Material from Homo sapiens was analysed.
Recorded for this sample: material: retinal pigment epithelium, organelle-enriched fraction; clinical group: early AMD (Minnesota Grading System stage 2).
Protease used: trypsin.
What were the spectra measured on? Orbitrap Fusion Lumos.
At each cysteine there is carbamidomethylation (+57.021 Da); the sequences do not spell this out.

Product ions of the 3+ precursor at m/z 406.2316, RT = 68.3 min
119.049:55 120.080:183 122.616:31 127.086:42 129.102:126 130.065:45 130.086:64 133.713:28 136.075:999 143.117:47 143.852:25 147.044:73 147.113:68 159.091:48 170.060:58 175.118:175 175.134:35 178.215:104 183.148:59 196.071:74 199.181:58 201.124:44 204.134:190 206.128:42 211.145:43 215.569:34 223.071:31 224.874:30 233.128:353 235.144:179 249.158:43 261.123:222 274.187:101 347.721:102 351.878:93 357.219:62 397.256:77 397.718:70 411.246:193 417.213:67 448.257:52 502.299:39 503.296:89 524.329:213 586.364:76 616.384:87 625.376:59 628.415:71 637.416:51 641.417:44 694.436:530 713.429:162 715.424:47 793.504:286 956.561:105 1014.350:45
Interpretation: YPYVGILHVR
Conf.: 99%
PTMs: none
Molecular formula: C59H89N15O13
Monoisotopic mass: 1215.6764 Da
Explained intensity: 57%
Cleavages seen: 9 of 9
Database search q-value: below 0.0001
Source protein: LEM domain-containing protein 2 (LEMD2, Q8NC56)
Residues: 436-445
Neutral mass: 1215.673 Da
Fragment annotation: 136.075 (immonium Y), 175.118 (y1), 206.128 (y3++), 233.128 (a2), 261.123 (b2), 274.187 (y2), 347.721 (y6++), 351.878 (y9+++), 397.256 (y7++), 411.246 (y3), 417.213 (int(PYVG)), 524.329 (y4), 637.416 (y5), 694.436 (y6), 793.504 (y7), 956.561 (y8)